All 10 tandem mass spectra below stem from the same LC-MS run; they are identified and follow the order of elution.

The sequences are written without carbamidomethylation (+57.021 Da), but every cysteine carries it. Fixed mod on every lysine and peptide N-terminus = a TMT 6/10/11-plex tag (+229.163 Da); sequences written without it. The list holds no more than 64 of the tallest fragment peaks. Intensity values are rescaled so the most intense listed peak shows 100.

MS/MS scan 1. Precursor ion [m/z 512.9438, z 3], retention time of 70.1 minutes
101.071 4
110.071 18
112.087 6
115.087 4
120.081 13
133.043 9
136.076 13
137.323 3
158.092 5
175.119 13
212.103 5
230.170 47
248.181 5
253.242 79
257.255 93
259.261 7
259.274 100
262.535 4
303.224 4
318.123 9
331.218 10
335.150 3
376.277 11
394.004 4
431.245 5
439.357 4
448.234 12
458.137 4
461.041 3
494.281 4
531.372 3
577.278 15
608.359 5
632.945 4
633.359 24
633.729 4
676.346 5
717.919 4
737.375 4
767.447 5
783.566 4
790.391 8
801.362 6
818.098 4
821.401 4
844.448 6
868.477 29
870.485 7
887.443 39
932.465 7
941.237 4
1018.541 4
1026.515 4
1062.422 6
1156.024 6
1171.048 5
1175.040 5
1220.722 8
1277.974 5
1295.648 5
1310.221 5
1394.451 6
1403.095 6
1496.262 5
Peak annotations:
| m/z | ion |
|---|---|
| 175.119 | y1 |
| 335.150 | y2 |
| 448.234 | y3 |
| 577.278 | y4 |
| 676.346 | y5 |
| 790.391 | y6 |
| 887.443 | y7 |
| 331.218 | b1 |
| 494.281 | b2 |
| 431.245 | b5(2+) |
| 158.092 | y1-NH3 |
| 318.123 | y2-NH3 |
| 1026.515 | y8-NH3 |
| 633.359 | b3-NH3 |
| 844.448 | b5-NH3 |
| 303.224 | a1 |
| 112.087 | imm R-NH3 |
| 133.043 | imm C(cam) |
| 136.076 | imm Y |
| 230.170 | cleaved tag |
Candidate sequences:
1. TYRPNVELCR - 0.99
Precursor error: +0.9 ppm
Species: Mytilus galloprovincialis

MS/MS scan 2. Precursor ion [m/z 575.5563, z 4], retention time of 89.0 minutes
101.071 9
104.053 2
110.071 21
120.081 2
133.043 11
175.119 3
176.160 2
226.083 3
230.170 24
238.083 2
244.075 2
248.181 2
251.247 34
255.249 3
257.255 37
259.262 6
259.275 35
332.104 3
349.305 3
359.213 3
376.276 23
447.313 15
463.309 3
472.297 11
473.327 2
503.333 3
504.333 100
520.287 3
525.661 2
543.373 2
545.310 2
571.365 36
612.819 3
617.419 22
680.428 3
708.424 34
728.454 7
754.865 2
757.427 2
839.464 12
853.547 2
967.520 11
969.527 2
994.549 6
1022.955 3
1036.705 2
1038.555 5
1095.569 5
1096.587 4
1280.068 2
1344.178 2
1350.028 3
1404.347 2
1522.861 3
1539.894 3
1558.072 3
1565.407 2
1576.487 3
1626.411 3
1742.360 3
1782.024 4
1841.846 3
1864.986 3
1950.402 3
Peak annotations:
| m/z | ion |
|---|---|
| 376.276 | y1 |
| 447.313 | y2 |
| 504.333 | y3 |
| 617.419 | y4 |
| 359.213 | b1 |
| 472.297 | b2 |
| 571.365 | b3 |
| 708.424 | b4 |
| 839.464 | b5 |
| 967.520 | b6 |
| 1038.555 | b7 |
| 728.454 | y5-NH3 |
| 543.373 | a3 |
| 680.428 | a4 |
| 332.104 | int. CGN |
| 101.071 | imm Q |
| 104.053 | imm M |
| 110.071 | imm H |
| 133.043 | imm C(cam) |
| 230.170 | cleaved tag |
Candidate sequences:
1. EIVHMQAGQCGNQIGAK - 0.99
Precursor error: -0.8 ppm

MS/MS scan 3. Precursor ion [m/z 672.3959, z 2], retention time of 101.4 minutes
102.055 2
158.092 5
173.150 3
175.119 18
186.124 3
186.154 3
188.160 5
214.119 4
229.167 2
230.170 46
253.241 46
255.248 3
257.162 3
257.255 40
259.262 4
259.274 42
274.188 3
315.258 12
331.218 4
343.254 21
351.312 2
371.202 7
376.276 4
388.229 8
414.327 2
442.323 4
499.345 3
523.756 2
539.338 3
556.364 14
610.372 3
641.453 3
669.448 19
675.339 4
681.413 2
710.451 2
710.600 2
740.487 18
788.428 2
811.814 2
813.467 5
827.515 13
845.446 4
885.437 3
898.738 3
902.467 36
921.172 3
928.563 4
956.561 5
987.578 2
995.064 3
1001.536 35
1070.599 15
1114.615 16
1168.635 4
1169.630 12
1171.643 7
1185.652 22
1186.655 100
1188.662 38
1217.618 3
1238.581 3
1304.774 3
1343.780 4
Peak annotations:
| m/z | ion |
|---|---|
| 175.119 | y1 |
| 274.188 | y2 |
| 388.229 | y3 |
| 675.339 | y6 |
| 788.428 | y7 |
| 845.446 | y8 |
| 902.467 | y9 |
| 1001.536 | y10 |
| 343.254 | b1 |
| 442.323 | b2 |
| 499.345 | b3 |
| 556.364 | b4 |
| 669.448 | b5 |
| 740.487 | b6 |
| 827.515 | b7 |
| 956.561 | b8 |
| 1070.599 | b9 |
| 158.092 | y1-NH3 |
| 257.162 | y2-NH3 |
| 371.202 | y3-NH3 |
| 885.437 | y9-NH3 |
| 315.258 | a1 |
| 414.327 | a2 |
| 641.453 | a5 |
| 928.563 | a8 |
| 1343.780 | precursor |
| 214.119 | int. VGG |
| 102.055 | imm E |
| 230.170 | cleaved tag |
Candidate sequences:
1. LVGGLASENVR - 0.99
Precursor error: +0.1 ppm

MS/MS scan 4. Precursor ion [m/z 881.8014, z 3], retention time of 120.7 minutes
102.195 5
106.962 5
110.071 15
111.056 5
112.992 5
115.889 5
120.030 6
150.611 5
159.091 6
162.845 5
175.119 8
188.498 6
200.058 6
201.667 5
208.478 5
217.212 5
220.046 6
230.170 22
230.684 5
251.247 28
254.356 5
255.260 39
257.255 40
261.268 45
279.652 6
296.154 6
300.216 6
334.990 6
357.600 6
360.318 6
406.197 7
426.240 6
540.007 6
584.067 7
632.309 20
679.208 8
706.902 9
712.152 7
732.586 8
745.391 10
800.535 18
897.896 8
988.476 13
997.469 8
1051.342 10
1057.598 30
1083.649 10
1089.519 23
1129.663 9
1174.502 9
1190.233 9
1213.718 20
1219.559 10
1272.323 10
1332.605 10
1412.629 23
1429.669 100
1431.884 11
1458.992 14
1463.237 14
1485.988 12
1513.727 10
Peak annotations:
| m/z | ion |
|---|---|
| 175.119 | y1 |
| 632.309 | y6 |
| 745.391 | y7 |
| 988.476 | y9 |
| 1089.519 | y10 |
| 1332.605 | y12 |
| 1429.669 | y13 |
| 800.535 | b3 |
| 1412.629 | y13-NH3 |
| 159.091 | imm W |
| 230.170 | cleaved tag |
Candidate sequences:
1. NKVWLDPNETNEIANANSR - 0.90
Precursor error: +0.2 ppm
Species: Mytilus galloprovincialis

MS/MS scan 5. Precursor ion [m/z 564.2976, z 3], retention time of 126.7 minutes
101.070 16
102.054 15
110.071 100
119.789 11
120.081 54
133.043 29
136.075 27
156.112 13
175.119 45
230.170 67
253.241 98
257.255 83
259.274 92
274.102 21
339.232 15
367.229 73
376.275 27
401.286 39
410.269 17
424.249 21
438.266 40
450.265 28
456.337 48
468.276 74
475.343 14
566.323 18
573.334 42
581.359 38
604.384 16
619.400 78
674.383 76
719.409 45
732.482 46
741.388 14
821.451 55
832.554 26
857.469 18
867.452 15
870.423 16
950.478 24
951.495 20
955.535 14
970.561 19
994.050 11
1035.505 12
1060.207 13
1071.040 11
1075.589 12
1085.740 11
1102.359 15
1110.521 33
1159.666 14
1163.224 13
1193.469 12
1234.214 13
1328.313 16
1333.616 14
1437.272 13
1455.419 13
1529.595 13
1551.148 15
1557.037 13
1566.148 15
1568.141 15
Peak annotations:
| m/z | ion |
|---|---|
| 175.119 | y1 |
| 401.286 | y3 |
| 573.334 | y5 |
| 674.383 | y6 |
| 821.451 | y7 |
| 1110.521 | y9 |
| 367.229 | b1 |
| 468.276 | b2 |
| 581.359 | b3 |
| 741.388 | b4 |
| 450.265 | b2-H2O |
| 339.232 | a1 |
| 274.102 | int. TGD |
| 102.054 | imm E |
| 110.071 | imm H |
| 120.081 | imm F |
| 133.043 | imm C(cam) |
| 230.170 | cleaved tag |
Candidate sequences:
1. HTLCEFTGDILR - 0.99
Precursor error: -0.1 ppm
Species: Mytilus galloprovincialis
Likely co-fragmented peptide: IIYIVHDEVK (3+), giving y1 376.275, b2 456.337, y2 475.343, y3 604.384, b3 619.400, y4 719.409, b4 732.482, y6 955.535

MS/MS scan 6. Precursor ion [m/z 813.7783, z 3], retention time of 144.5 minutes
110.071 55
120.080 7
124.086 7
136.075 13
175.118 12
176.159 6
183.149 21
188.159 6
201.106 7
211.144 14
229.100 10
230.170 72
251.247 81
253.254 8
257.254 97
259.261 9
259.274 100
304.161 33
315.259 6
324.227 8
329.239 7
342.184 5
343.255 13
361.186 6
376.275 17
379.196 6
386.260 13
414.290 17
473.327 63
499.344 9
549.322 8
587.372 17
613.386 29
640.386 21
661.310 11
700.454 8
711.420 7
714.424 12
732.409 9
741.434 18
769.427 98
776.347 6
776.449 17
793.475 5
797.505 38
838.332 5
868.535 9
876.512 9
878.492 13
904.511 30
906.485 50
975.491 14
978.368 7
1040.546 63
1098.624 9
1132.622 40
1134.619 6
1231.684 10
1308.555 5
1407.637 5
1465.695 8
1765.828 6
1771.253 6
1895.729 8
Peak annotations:
| m/z | ion |
|---|---|
| 175.118 | y1 |
| 714.424 | y6 |
| 1040.546 | y10 |
| 329.239 | b1 |
| 386.260 | b2 |
| 499.344 | b3 |
| 613.386 | b4 |
| 776.449 | b5 |
| 904.511 | b6 |
| 876.512 | a6 |
| 136.075 | imm Y |
| 230.170 | cleaved tag |
Candidate sequences:
1. VGINYQPPTTVPGGDLAQVQR - 0.99
Precursor error: +0.4 ppm
Species: Mytilus galloprovincialis
Likely co-fragmented peptide: IAPEEHPILLTEAPLNPK (3+), giving y1 376.275, b2 414.290, y2 473.327, y3 587.372, b4 640.386, y4 700.454, b5 769.427, y5 797.505, b6 906.485

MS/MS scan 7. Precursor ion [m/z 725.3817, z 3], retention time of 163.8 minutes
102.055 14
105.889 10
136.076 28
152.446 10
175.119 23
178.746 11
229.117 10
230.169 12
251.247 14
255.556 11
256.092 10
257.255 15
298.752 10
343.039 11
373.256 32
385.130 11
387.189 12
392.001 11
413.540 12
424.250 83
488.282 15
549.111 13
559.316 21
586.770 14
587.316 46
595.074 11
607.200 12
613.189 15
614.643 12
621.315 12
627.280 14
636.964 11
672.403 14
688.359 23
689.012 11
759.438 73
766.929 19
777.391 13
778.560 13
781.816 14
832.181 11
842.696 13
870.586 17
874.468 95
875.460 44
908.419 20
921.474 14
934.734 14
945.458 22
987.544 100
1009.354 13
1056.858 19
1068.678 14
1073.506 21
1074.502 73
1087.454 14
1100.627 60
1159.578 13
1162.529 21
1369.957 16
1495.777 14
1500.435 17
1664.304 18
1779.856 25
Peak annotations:
| m/z | ion |
|---|---|
| 175.119 | y1 |
| 373.256 | y3 |
| 488.282 | y4 |
| 672.403 | y6 |
| 759.438 | y7 |
| 874.468 | y8 |
| 987.544 | y9 |
| 1100.627 | y10 |
| 424.250 | b2 |
| 587.316 | b3 |
| 688.359 | b4 |
| 945.458 | b7 |
| 1074.502 | b8 |
| 559.316 | a3 |
| 229.117 | int. ID |
| 387.189 | int. IDSA |
| 102.055 | imm E |
| 136.076 | imm Y |
| 230.169 | cleaved tag |
Candidate sequences:
1. GHYTEGAELIDSALDVVR - 0.99
Precursor error: +0.7 ppm
Species: Mytilus galloprovincialis

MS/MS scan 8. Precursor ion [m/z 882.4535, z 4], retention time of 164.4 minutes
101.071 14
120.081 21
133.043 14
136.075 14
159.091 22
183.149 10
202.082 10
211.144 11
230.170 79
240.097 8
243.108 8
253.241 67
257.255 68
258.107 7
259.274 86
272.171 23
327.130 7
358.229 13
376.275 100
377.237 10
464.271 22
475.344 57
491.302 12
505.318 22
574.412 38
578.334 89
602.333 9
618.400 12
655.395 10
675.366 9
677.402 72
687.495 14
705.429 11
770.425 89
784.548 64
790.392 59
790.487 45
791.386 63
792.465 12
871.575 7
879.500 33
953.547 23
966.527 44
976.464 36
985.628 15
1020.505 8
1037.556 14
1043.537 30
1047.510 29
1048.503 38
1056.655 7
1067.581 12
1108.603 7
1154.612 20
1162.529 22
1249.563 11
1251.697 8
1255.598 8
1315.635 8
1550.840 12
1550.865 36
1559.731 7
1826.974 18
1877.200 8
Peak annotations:
| m/z | ion |
|---|---|
| 376.275 | y1 |
| 505.318 | y2 |
| 618.400 | y3 |
| 705.429 | y4 |
| 792.465 | y5 |
| 879.500 | y6 |
| 966.527 | y7 |
| 1037.556 | y8 |
| 1108.603 | y9 |
| 1550.865 | b9 |
| 1826.974 | b11 |
| 1315.635 | b19-H2O(2+) |
| 101.071 | imm Q |
| 120.081 | imm F |
| 133.043 | imm C(cam) |
| 136.075 | imm Y |
| 230.170 | cleaved tag |
Candidate sequences:
1. EKLCYVALDFEQEM[Oxidation]STAASSSSLEK - 0.99
Precursor error: +0.6 ppm

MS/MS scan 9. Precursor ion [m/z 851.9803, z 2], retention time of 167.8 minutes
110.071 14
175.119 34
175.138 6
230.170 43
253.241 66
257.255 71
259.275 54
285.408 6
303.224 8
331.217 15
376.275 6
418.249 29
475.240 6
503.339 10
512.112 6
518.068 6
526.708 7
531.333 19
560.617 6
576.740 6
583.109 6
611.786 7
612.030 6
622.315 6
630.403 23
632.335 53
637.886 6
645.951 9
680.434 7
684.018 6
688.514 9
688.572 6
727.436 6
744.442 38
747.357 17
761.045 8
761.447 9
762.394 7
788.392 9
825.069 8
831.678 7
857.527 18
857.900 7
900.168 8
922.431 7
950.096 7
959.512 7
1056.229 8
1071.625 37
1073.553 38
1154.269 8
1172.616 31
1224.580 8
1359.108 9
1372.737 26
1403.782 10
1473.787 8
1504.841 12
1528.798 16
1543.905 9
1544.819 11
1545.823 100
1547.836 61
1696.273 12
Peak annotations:
| m/z | ion |
|---|---|
| 175.119 | y1 |
| 632.335 | y6 |
| 747.357 | y7 |
| 959.512 | y9 |
| 1073.553 | y10 |
| 1172.616 | y11 |
| 1372.737 | y13 |
| 331.217 | b1 |
| 418.249 | b2 |
| 531.333 | b3 |
| 630.403 | b4 |
| 744.442 | b5 |
| 857.527 | b6 |
| 1071.625 | b8 |
| 303.224 | a1 |
| 503.339 | a3 |
| 230.170 | cleaved tag |
Candidate sequences:
1. TSIVNLVDLAGSER - 0.99
Precursor error: -0.2 ppm

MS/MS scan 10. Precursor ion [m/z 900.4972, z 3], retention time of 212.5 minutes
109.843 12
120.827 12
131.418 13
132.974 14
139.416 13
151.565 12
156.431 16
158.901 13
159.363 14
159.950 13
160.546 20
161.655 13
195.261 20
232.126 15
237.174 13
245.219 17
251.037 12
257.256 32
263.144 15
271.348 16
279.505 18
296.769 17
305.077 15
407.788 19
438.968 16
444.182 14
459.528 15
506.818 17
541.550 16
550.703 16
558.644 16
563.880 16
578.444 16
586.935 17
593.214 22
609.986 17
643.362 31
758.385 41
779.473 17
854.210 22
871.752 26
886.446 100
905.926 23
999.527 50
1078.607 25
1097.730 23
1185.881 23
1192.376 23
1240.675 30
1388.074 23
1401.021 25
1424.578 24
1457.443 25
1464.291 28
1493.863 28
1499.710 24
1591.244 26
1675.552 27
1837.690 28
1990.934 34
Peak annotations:
| m/z | ion |
|---|---|
| 1078.607 | y8 |
| 643.362 | b4 |
| 758.385 | b5 |
| 886.446 | b6 |
| 999.527 | b7 |
| 1240.675 | b9 |
Candidate sequences:
1. GNLEDQIIQANPVLEAFGNAK - 0.85
Precursor error: +0.1 ppm
Species: Mytilus galloprovincialis

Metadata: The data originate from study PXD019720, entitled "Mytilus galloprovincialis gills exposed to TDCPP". This one is from Mytilus galloprovincialis. Sample conditions: run type: fraction series; material: gills; mixed conditions: control, solvent control (acetone) and TDCPP 10 µg/L at 7 and 28 days; extract: high pH reversed-phase peptide fraction; fraction: fraction 5. Enzyme: trypsin. Instrument of acquisition: LTQ Orbitrap Elite.